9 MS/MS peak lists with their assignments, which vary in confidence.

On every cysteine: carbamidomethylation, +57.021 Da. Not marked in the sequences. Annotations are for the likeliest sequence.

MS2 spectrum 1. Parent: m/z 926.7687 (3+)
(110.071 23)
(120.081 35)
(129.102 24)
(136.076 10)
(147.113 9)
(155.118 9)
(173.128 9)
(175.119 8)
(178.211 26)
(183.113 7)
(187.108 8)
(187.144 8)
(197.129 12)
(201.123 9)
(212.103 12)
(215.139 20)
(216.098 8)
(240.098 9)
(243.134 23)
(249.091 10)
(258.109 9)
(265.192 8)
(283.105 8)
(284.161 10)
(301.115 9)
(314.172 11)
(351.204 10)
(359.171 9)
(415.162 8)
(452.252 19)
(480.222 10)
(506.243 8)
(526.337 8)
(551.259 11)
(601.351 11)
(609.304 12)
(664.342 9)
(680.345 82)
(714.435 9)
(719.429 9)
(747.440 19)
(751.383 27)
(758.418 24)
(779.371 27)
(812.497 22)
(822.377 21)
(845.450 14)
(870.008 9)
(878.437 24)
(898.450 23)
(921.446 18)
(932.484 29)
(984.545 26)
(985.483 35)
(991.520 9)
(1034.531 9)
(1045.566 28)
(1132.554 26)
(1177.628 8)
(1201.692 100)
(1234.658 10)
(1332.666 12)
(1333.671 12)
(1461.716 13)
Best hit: unidentified

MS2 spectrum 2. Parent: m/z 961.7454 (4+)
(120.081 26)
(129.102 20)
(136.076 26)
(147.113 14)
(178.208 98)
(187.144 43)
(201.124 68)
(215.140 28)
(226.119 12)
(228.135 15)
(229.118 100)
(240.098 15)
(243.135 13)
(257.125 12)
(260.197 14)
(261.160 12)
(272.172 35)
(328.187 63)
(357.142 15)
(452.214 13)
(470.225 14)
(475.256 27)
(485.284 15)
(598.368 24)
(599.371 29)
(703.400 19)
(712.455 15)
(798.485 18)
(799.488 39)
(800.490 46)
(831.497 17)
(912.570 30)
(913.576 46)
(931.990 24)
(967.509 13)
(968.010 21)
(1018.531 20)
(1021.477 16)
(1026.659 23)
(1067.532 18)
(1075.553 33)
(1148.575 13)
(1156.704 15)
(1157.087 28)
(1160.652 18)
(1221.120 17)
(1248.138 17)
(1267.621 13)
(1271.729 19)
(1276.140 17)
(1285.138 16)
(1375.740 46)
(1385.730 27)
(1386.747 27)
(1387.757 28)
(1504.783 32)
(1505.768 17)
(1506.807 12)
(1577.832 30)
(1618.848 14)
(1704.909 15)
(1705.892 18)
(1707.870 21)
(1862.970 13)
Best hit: no confident match

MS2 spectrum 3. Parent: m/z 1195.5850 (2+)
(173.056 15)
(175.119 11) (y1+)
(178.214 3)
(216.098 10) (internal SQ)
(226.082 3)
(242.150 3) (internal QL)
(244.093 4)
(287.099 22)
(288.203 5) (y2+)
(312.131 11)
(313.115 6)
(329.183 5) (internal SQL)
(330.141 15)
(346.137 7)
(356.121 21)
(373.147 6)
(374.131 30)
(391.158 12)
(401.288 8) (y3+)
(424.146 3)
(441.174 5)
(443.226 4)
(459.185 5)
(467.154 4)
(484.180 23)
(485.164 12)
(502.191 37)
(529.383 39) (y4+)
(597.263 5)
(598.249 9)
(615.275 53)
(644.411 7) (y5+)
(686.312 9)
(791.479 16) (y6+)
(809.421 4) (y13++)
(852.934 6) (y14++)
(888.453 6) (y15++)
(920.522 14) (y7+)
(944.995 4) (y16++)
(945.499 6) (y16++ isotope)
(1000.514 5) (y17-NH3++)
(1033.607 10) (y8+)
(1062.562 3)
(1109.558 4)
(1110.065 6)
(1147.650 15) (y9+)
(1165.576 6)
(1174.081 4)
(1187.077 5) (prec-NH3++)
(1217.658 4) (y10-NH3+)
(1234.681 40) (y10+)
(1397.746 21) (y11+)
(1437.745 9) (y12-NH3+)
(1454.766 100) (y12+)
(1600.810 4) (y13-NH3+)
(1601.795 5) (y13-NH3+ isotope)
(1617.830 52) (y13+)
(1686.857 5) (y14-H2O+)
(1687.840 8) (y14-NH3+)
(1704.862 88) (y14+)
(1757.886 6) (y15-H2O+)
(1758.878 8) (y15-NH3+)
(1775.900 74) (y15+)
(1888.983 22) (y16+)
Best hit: [+42.0106]-EN[+0.9840]SQLASYGYSNLEFDKLIR
Estimated confidence: almost certain
Alternative assignments: nothing close
Modifications: acetylation on the N-terminus and deamidation on N2
Formula: C106H160N26O37
Error: +4.9 ppm
Bond coverage: 16 of 19

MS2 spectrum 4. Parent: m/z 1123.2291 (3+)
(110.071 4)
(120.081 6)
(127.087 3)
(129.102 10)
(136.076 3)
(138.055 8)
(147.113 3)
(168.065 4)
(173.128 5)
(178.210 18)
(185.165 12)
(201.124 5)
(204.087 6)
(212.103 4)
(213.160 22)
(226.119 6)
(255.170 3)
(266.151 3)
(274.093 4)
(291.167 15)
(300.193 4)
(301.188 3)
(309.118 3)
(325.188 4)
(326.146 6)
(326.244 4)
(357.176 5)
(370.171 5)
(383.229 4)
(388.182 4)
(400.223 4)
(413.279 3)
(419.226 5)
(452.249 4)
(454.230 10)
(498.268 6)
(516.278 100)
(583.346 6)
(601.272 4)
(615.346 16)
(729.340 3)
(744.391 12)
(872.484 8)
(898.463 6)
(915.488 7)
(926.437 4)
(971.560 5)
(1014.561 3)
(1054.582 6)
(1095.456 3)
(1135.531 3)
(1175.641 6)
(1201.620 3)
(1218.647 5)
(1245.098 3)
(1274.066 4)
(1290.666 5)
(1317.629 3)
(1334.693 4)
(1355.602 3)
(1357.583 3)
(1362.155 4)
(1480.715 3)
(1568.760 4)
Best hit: unassigned

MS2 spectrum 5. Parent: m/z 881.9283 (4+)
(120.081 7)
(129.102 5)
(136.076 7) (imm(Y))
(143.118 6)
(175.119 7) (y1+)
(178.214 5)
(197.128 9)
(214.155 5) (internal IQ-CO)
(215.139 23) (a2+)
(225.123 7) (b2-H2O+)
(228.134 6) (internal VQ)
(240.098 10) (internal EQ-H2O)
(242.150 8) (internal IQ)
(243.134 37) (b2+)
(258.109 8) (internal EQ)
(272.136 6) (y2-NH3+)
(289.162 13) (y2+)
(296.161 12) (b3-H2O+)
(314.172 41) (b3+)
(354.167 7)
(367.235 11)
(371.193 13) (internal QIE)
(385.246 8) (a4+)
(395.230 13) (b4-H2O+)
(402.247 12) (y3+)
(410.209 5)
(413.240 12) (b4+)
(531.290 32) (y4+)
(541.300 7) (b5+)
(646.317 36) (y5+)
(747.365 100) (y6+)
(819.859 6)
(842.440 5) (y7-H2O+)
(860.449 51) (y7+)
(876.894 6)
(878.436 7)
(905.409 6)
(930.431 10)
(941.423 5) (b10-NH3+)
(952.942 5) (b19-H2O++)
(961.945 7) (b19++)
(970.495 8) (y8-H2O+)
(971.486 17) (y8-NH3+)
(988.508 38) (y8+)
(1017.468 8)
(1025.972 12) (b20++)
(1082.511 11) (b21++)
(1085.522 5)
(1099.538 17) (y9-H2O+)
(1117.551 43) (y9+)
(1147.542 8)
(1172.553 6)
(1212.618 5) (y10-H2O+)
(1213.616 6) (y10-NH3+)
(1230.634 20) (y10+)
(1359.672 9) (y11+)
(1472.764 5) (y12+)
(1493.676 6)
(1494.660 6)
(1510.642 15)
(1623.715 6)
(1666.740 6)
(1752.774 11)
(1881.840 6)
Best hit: ELAVQSGN[+0.9840]GTYSDADRGSIQIEIEQLTDEINR picked at isotope +2
Estimated confidence: almost certain
Alternative assignments: nothing close
Modifications: deamidation on N8
Formula: C146H236N42O59
Bond coverage: 17 of 31

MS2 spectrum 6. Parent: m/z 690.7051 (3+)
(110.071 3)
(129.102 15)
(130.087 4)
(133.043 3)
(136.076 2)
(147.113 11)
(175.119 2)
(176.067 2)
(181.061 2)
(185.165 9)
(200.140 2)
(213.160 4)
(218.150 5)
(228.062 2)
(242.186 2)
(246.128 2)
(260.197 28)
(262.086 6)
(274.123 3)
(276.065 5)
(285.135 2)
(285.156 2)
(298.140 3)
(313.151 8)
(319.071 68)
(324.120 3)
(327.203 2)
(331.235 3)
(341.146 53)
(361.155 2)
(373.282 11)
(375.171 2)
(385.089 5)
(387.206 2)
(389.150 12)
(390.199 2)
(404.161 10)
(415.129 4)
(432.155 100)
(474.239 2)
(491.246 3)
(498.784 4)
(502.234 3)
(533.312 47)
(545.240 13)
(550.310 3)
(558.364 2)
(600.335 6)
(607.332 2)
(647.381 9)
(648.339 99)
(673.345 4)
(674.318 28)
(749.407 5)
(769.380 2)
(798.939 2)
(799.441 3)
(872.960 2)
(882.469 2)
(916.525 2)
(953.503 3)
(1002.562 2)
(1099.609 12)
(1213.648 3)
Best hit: not identified

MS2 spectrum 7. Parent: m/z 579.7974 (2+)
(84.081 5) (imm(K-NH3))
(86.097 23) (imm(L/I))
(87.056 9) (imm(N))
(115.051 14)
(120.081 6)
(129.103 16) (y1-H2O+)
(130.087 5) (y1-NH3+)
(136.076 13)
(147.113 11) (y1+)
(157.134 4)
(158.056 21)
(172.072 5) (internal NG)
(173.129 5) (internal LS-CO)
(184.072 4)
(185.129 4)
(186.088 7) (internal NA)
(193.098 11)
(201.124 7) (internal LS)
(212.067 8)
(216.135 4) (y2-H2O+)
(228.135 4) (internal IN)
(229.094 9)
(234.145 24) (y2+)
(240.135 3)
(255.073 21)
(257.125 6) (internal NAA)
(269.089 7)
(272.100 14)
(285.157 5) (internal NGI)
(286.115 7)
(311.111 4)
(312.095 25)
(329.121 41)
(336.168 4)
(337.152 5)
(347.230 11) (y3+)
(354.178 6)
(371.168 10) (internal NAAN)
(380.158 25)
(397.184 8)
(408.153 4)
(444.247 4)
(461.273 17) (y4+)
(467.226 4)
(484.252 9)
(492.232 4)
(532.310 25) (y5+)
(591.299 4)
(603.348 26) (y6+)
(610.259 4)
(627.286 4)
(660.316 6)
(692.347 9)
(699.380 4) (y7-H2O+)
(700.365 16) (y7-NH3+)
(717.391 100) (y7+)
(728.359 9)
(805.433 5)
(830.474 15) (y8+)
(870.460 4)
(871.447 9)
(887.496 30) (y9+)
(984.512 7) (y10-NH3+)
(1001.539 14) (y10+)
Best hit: [+42.0106]-N[+0.9840]NGINAANLSK
Estimated confidence: about even
Alternative assignments: [+42.0106]-NN[+0.9840]GINAANLSK [less likely]

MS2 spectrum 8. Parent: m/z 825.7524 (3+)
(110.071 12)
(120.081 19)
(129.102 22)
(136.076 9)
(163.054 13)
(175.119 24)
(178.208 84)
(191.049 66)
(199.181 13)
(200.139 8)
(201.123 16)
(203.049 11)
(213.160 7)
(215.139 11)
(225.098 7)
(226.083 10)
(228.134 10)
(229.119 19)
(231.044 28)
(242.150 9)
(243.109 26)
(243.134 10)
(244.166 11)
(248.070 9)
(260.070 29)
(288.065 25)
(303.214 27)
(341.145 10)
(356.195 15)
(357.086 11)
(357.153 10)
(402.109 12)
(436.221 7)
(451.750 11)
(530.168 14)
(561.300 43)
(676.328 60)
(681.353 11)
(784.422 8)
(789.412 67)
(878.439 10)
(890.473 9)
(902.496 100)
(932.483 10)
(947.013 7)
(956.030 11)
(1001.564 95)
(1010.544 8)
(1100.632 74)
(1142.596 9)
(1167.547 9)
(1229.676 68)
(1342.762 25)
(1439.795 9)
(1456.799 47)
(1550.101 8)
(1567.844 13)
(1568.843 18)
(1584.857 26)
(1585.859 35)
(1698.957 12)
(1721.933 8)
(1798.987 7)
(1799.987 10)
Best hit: no peptide assigned

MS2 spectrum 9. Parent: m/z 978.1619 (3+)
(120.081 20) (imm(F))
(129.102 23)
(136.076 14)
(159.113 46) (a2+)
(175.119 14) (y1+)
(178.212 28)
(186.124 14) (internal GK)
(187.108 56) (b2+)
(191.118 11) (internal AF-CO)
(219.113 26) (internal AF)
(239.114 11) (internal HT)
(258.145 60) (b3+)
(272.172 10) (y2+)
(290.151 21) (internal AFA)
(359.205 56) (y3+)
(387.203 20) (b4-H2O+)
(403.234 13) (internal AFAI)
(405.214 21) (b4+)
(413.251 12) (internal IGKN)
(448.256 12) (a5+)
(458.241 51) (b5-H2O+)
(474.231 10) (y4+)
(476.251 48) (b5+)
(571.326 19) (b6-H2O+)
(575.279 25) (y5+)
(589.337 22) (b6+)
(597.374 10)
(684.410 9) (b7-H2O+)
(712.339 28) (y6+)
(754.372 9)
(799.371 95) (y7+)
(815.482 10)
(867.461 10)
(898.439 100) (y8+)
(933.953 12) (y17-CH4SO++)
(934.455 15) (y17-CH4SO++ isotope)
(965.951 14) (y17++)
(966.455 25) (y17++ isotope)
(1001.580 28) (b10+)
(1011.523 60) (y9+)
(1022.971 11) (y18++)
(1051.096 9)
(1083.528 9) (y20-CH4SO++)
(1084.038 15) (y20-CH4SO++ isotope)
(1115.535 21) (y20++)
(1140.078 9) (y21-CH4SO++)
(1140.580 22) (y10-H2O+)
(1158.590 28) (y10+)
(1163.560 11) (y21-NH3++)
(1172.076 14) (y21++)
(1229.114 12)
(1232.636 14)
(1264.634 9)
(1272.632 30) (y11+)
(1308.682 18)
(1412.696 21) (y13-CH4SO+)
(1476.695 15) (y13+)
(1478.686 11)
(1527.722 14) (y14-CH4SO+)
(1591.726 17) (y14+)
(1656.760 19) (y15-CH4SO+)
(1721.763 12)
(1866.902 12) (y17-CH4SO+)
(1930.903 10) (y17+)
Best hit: SVAFAIIGKNPIEDGM[+15.9949]NFIVSHTDSPR picked at isotope +1
Estimated confidence: highly likely
Alternative assignments: nothing close
Modifications: oxidation on M16
Formula: C129H203N35O41S
Bond coverage: 21 of 26

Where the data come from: In terms of species, the sample is from Borreliella burgdorferi.